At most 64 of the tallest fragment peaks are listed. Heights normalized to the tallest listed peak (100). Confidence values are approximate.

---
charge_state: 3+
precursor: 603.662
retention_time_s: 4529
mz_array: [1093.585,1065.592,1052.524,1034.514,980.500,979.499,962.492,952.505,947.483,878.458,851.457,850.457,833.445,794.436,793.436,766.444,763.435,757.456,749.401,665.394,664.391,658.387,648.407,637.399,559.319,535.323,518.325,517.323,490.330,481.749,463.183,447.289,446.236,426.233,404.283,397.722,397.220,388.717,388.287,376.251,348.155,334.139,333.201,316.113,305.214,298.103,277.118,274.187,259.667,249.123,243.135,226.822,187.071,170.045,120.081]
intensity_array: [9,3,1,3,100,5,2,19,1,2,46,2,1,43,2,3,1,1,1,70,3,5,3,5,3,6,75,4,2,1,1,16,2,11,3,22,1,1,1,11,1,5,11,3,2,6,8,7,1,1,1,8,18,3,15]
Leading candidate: [TMTpro]-VMIDDSSVVIGDVR - probable, 90%
Mods: a TMTpro tag on the N-terminus
Chemical formula: C71[13C]7H134N18[15N]2O26S
Calculated monoisotopic mass: 1807.9674 Da
Matched intensity: 7%
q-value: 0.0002
Precursor neutral mass: 1807.964 Da
Stretches of unproven order: G11-D12, V13-R14
Peak annotations: {"y(2)+": 274.187, "cleaved tag": 305.214, "b(1)+": 404.283, "y(4)+": 446.236, "b(2)+": 535.323, "y(5)+": 559.319, "b(3)+": 648.407, "y(6)+": 658.387, "y(7)+": 757.456, "b(4)+": 763.435, "b(5)+": 878.458, "b(6)-H2O+": 947.483, "b(7)-H2O+": 1034.514, "b(7)+": 1052.524}

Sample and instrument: Digest: trypsin. Instrument used: Orbitrap Fusion Lumos.